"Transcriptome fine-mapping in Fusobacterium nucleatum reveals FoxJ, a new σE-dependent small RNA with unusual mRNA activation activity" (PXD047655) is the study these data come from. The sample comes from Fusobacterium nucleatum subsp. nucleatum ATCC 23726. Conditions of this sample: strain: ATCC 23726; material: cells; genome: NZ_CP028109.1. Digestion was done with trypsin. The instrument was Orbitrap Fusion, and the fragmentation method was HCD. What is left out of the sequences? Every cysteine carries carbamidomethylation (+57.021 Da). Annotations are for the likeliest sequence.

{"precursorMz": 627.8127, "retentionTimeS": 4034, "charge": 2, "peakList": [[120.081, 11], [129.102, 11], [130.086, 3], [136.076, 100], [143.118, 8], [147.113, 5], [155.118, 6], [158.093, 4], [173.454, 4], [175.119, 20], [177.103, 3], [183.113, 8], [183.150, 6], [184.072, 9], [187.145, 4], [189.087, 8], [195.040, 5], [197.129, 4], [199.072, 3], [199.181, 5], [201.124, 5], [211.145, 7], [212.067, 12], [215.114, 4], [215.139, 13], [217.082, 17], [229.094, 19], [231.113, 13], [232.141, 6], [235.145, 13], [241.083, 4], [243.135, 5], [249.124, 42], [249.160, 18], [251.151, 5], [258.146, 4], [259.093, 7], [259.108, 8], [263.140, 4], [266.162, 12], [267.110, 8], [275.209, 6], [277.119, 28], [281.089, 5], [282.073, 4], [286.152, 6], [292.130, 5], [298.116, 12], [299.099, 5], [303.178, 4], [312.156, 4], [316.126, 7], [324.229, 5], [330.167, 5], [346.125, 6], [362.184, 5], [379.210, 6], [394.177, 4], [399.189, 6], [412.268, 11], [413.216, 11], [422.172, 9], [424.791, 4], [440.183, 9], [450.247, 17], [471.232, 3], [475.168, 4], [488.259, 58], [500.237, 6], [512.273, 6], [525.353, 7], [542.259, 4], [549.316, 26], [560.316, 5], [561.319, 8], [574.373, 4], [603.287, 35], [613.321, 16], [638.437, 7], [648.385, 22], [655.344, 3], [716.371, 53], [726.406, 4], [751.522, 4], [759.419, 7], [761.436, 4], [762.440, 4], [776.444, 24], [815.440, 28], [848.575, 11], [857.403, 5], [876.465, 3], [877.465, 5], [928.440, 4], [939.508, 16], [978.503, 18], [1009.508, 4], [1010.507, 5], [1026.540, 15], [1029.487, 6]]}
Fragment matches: 175.12 y1, 232.14 y2, 379.21 y3, 450.25 y4, 549.32 y5, 648.39 y6, 776.44 y7, 939.51 y8, 1026.54 y9, 229.09 b2, 316.13 b3, 158.09 y1-17, 215.11 y2-17, 362.18 y3-17, 759.42 y7-17, 1009.51 y9-17, 212.07 b2-17, 298.12 b3-18, 299.10 b3-17, 120.08 Imm-F, 136.08 Imm-Y
Candidate: NNSYQVVAFGR (99%)
Formula: C55H83N17O17
Precursor mass error: -3.5 ppm
Explained intensity: 32%
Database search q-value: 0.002
Source protein: NAD dependent epimerase/dehydratase family protein (HMPREF0397_1015, D5RCT0)
Taxon: Fusobacterium nucleatum
Precursor neutral mass: 1253.611 Da